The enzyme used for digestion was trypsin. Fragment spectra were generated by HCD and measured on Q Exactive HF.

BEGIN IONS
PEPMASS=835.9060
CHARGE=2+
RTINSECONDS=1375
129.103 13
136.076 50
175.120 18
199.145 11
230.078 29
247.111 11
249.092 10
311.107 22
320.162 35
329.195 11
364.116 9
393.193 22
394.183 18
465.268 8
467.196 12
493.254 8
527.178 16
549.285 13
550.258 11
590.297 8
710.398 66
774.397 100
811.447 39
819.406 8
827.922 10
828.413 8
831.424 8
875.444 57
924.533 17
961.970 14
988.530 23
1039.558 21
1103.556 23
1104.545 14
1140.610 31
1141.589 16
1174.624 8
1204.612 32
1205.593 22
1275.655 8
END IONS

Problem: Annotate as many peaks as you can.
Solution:
  175.120 y1 +R
  393.193 y3 +AM[+15.9949]
  549.285 y5 +GV
  774.397 y7 +PQ
  875.444 y8 +T
  988.530 y9 +I
  1103.556 y10 +D
  1204.612 y11 +T
  320.162 b3 +GVY
  467.196 b4 +M[+15.9949]
  329.195 y3-CH4SO
  710.398 y7-CH4SO
  811.447 y8-CH4SO
  924.533 y9-CH4SO
  1039.558 y10-CH4SO
  1140.610 y11-CH4SO
  129.103 a2
  249.092 internal-M[+15.9949]T
  311.107 internal-YM[+15.9949]
  364.116 internal-M[+15.9949]TD
  136.076 Imm-Y

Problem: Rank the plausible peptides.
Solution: GVYM[+15.9949]TDITPQGVAM[+15.9949]R (99%)

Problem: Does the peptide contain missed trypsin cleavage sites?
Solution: None.

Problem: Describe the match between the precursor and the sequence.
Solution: A theoretical m/z of 835.8975 puts the error at +10.2 ppm.

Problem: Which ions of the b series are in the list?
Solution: b3 and b4.

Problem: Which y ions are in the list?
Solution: y1, y3, y5, y7, y8, y9, y10 and y11.